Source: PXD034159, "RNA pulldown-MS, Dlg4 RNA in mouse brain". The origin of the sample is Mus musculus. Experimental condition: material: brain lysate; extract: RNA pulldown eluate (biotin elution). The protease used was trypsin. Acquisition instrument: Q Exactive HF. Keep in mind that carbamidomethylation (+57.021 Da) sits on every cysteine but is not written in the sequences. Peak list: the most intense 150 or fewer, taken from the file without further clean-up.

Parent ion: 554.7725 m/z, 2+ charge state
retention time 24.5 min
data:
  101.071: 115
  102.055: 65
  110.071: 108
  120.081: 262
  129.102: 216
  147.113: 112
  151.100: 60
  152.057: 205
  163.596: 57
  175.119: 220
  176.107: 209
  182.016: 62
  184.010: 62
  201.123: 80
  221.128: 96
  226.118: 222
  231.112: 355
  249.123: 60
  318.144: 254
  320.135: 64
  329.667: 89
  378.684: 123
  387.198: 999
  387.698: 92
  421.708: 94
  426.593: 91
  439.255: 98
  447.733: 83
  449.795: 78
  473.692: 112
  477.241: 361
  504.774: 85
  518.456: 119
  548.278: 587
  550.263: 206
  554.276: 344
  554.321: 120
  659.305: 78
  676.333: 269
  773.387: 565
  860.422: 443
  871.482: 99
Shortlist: {"FTSPQAGASSR": "high"}
Elemental formula: C46H73N15O17
Theoretical neutral mass: 1107.5309 Da
Error: -0.4 ppm
Explained intensity: 66%
Bonds covered: 6 of 10
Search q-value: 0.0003
Protein: Cortactin-binding protein 2 (Cttnbp2, B9EJA2)
Residues: 496-506
Taxon: Mus musculus
Neutral mass: 1107.530 Da
Order not shown by the fragments: F1-T2, G7-S10
Peak labels:
Imm-Q	101.07
Imm-F	120.08
y1	175.12
a2	221.13
int(PQ)	226.12
b2-H2O	231.11
b2	249.12
b3-H2O	318.14
y7-H2O 2+	329.67
y8-NH3 2+	378.68
y8 2+	387.20
y8 2+ isotope	387.70
y9-H2O 2+	421.71
y5	477.24
y6	548.28
y7-NH3	659.31
y7	676.33
y8	773.39
y9	860.42